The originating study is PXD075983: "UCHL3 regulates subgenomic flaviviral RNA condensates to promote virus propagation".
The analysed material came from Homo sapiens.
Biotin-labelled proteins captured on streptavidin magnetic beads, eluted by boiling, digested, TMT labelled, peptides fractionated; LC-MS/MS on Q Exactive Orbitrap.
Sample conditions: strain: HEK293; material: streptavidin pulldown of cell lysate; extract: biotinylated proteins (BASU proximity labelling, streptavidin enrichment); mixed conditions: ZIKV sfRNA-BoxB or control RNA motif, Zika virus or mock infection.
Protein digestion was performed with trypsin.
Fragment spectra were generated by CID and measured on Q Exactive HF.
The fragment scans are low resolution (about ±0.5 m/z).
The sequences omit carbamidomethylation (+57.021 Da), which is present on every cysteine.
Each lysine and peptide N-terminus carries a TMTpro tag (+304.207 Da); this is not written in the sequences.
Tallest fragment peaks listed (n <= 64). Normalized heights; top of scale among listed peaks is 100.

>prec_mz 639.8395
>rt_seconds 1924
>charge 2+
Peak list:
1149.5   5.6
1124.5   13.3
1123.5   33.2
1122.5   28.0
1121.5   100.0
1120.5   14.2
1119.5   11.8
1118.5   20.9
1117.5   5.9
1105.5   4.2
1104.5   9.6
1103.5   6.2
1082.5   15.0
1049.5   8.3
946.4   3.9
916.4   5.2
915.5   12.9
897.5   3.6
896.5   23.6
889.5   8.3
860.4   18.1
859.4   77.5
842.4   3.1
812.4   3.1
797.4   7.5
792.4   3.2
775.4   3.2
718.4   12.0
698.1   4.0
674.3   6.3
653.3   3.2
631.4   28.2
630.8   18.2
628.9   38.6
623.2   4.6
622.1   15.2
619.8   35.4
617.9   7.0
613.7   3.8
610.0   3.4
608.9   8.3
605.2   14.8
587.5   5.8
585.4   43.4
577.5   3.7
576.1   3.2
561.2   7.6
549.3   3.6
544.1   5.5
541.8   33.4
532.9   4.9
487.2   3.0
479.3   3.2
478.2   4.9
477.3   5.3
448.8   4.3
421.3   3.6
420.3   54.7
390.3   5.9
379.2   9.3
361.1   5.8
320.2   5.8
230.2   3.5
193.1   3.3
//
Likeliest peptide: DGQLGNGGTR
Assignment confidence: 0.99
Formula: C45[13C]7H88N16[15N]2O19 | Theoretical neutral mass: 1277.6649 Da | Error: -0.3 ppm | Bond coverage: 8 of 9 | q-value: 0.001 | Measured neutral mass: 1277.664 Da | Residues whose order the peaks leave open: G8-T9
Annotation:
mz,ion
859.4,y_9
420.3,b_1
630.8,parent-H2O^2
860.4,y_9 13C
605.2,b_3
718.4,b_4
1104.5,b_9
889.5,b_6
561.2,y_6
674.3,y_7
390.3,y_4
477.3,b_2
1105.5,b_9 13C
946.4,b_7
421.3,b_1 13C
775.4,b_5
842.4,y_9-NH3
487.2,y_5-NH3